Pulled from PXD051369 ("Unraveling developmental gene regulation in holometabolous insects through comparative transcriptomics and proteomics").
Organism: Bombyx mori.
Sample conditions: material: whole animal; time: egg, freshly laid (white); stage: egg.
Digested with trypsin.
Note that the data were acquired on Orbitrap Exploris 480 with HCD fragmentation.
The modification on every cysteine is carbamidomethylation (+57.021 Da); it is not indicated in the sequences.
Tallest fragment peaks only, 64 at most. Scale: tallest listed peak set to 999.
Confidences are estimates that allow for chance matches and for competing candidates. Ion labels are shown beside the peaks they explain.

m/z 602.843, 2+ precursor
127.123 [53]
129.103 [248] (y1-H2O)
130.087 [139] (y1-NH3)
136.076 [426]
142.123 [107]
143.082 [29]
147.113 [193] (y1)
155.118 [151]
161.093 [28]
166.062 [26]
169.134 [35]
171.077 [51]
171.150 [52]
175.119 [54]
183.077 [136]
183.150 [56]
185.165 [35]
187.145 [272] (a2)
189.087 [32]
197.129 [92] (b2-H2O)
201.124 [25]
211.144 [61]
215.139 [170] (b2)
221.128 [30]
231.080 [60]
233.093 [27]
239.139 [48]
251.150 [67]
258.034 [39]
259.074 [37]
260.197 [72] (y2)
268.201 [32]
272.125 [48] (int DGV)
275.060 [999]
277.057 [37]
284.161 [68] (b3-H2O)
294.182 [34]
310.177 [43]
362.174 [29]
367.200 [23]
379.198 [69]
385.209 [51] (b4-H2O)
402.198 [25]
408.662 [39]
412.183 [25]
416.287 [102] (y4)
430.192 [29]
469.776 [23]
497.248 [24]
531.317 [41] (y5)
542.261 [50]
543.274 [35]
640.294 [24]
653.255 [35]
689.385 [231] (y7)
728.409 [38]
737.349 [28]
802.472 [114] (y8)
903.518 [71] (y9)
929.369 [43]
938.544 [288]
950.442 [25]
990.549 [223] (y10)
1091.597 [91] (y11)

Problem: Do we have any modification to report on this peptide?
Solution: None to report.

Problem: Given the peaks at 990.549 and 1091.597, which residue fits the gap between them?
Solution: gap=101.048; residue=threonine (T); residue mass=101.048

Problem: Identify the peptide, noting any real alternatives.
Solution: ITSTLSADGVLK
Assignment confidence: near certain
Other candidates: -